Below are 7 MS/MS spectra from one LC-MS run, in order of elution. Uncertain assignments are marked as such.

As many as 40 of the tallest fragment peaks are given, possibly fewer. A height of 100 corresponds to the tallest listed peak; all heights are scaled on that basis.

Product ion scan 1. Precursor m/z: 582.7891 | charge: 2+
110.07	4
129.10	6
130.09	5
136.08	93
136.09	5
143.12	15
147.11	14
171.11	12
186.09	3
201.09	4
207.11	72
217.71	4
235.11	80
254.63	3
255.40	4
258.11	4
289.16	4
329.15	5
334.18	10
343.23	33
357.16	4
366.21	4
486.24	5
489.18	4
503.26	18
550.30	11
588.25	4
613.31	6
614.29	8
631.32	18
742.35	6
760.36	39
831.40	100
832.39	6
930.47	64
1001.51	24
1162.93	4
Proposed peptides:
1) YAVAEQC[Carbamidomethyl]PVK (secure, 99%)
Elemental formula: C51H81N13O16S | Backbone bonds with an ion: 8 of 9 | Peptide ends: one end was not made by the enzyme
Fragment matches:
110.07	4	none
129.10	6	y1-H2O
130.09	5	y1-NH3
136.08	93	imm Y
136.09	5	none
143.12	15	int. AV-CO
147.11	14	y1
171.11	12	int. AV
186.09	3	none
201.09	4	int. AE
207.11	72	a2
217.71	4	none
235.11	80	b2
254.63	3	none
255.40	4	none
258.11	4	int. EQ
289.16	4	none
329.15	5	none
334.18	10	b3
343.23	33	y3
357.16	4	int. C[Carbamidomethyl]PV
366.21	4	none
486.24	5	y4-NH3
489.18	4	int. AEQC[Carbamidomethyl]
503.26	18	y4
550.30	11	none
588.25	4	none
613.31	6	none
614.29	8	none
631.32	18	y5
742.35	6	y6-H2O
760.36	39	y6
831.40	100	y7
832.39	6	none
930.47	64	y8
1001.51	24	y9
1162.93	4	none

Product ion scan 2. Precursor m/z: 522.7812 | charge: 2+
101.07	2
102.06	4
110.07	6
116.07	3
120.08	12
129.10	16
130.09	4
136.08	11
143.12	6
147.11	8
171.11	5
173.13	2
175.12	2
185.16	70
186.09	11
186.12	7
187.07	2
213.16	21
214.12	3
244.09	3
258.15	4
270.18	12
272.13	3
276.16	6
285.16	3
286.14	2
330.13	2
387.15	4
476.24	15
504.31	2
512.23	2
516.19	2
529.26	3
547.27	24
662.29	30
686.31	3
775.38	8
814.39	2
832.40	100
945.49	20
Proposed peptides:
1) VLGIDAGE[Methyl]EK (probable, 85%)
Elemental formula: C45H77N11O17 | Backbone bonds with an ion: 7 of 9
Fragment matches:
101.07	2	none
102.06	4	imm E
110.07	6	none
116.07	3	none
120.08	12	none
129.10	16	y1-H2O
130.09	4	y1-NH3
136.08	11	none
143.12	6	int. LG-CO
147.11	8	y1
171.11	5	int. LG
173.13	2	none
175.12	2	none
185.16	70	a2
186.09	11	none
186.12	7	none
187.07	2	int. DA
213.16	21	b2
214.12	3	none
244.09	3	int. DAG
258.15	4	y2-H2O
270.18	12	b3
272.13	3	none
276.16	6	y2
285.16	3	none
286.14	2	int. GID
330.13	2	int. GE[Methyl]E
387.15	4	int. DAGE[Methyl]
476.24	15	y4
504.31	2	none
512.23	2	none
516.19	2	none
529.26	3	y5-H2O
547.27	24	y5
662.29	30	none
686.31	3	none
775.38	8	y7
814.39	2	y8-H2O
832.40	100	y8
945.49	20	y9

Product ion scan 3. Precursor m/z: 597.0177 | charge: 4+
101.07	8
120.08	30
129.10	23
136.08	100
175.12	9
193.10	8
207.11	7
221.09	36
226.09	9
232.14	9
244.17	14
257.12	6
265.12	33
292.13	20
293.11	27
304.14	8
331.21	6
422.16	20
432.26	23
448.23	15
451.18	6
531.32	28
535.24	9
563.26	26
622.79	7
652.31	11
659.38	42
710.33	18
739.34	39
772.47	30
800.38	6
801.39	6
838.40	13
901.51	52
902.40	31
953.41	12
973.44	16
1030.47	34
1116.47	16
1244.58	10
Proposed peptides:
1) RMM[Dioxidation]M[Oxidation]TSGQAVKYDGAFDC[Carbamidomethyl]LR (uncertain, 50%)
2) RM[Dioxidation]MM[Oxidation]TSGQAVKYDGAFDC[Carbamidomethyl]LR (outside chance, 35%)
These differ only in where the modification sits.
Fragment matches for the first candidate:
101.07	8	imm Q
120.08	30	imm F
129.10	23	none
136.08	100	imm Y
175.12	9	y1
193.10	8	none
207.11	7	none
221.09	36	none
226.09	9	b3++
232.14	9	none
244.17	14	none
257.12	6	int. GQA
265.12	33	none
292.13	20	none
293.11	27	none
304.14	8	none
331.21	6	none
422.16	20	b7++
432.26	23	none
448.23	15	y3
451.18	6	b3
531.32	28	none
535.24	9	none
563.26	26	y4
622.79	7	y10++
652.31	11	none
659.38	42	none
710.33	18	y5
739.34	39	none
772.47	30	none
800.38	6	y14++
801.39	6	none
838.40	13	y7
901.51	52	none
902.40	31	none
953.41	12	y8
973.44	16	none
1030.47	34	none
1116.47	16	y9
1244.58	10	y10

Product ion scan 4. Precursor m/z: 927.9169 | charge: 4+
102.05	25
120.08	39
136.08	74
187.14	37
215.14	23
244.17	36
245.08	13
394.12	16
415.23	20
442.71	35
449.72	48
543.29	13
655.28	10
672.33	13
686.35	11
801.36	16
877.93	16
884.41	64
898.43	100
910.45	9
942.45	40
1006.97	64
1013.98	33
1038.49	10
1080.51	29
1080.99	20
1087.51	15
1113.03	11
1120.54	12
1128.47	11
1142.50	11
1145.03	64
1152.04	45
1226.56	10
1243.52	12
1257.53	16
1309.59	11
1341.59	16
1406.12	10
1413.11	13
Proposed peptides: unknown

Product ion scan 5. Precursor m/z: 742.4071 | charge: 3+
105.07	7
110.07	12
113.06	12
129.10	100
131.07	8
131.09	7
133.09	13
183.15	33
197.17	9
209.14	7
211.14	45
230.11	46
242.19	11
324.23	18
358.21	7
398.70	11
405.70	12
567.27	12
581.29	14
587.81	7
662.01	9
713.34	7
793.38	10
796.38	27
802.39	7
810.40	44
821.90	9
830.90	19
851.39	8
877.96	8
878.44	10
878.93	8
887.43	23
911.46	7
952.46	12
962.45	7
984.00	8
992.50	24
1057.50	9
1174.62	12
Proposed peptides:
1) KIPLLGPTLEDHTPPE[Methyl]DKPN (outside chance, 25%)
2) KIPLLGPTLEDHTPPED[Methyl]KPN (outside chance, 10%)
These differ only in where the modification sits.
Fragment matches for the first candidate:
105.07	7	none
110.07	12	imm H
113.06	12	none
129.10	100	none
131.07	8	none
131.09	7	none
133.09	13	none
183.15	33	none
197.17	9	none
209.14	7	none
211.14	45	none
230.11	46	y2
242.19	11	b2
324.23	18	int. IPL
358.21	7	y3
398.70	11	none
405.70	12	y7++
567.27	12	none
581.29	14	none
587.81	7	none
662.01	9	y18+++
713.34	7	none
793.38	10	y7-NH3
796.38	27	none
802.39	7	y14++
810.40	44	y7
821.90	9	none
830.90	19	y15++
851.39	8	none
877.96	8	none
878.44	10	y16-H2O++
878.93	8	y16-NH3++
887.43	23	y16++
911.46	7	y8
952.46	12	none
962.45	7	none
984.00	8	y18-NH3++
992.50	24	y18++
1057.50	9	none
1174.62	12	none

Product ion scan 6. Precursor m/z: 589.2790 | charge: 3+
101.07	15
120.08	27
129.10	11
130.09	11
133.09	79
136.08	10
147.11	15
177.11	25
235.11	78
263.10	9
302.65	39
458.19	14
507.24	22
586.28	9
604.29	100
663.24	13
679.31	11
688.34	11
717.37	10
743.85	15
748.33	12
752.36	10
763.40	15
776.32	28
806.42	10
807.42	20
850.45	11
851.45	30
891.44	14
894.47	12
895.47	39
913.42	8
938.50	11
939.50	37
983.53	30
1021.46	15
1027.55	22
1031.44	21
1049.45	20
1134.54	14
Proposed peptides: unidentified

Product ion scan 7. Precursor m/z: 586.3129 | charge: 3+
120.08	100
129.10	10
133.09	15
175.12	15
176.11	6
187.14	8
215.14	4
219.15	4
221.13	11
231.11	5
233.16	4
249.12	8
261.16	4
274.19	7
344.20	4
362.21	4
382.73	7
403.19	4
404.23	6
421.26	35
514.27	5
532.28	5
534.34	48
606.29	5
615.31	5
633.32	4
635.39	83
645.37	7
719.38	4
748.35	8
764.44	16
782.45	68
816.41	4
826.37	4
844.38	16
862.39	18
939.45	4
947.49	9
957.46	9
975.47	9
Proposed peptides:
1) [Formyl]-LDKFTDGGLFTLFVR (probable, 85%)
Elemental formula: C83H125N19O23 | Backbone bonds with an ion: 11 of 14
Fragment matches:
120.08	100	imm F
129.10	10	none
133.09	15	none
175.12	15	y1
176.11	6	none
187.14	8	int. TL-CO
215.14	4	int. TL
219.15	4	none
221.13	11	int. FT-CO
231.11	5	int. FT-H2O
233.16	4	int. LF-CO
249.12	8	int. FT
261.16	4	int. LF
274.19	7	y2
344.20	4	int. LFT-H2O
362.21	4	int. LFT
382.73	7	y6-H2O++
403.19	4	b7++
404.23	6	y3-NH3
421.26	35	y3
514.27	5	b4-H2O
532.28	5	b4
534.34	48	y4
606.29	5	none
615.31	5	b5-H2O
633.32	4	b5
635.39	83	y5
645.37	7	none
719.38	4	none
748.35	8	b6
764.44	16	y6-H2O
782.45	68	y6
816.41	4	none
826.37	4	none
844.38	16	b8-H2O
862.39	18	b8
939.45	4	none
947.49	9	a9
957.46	9	b9-H2O
975.47	9	b9

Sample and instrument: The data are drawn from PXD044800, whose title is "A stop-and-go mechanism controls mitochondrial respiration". Derived from Saccharomyces cerevisiae. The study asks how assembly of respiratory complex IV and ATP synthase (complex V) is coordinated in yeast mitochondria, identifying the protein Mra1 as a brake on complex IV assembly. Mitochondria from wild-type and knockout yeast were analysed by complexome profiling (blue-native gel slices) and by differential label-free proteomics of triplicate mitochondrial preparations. Sample conditions: material: mitochondria. The digestion used trypsin. Measurements were performed with Orbitrap Exploris 480 as the instrument.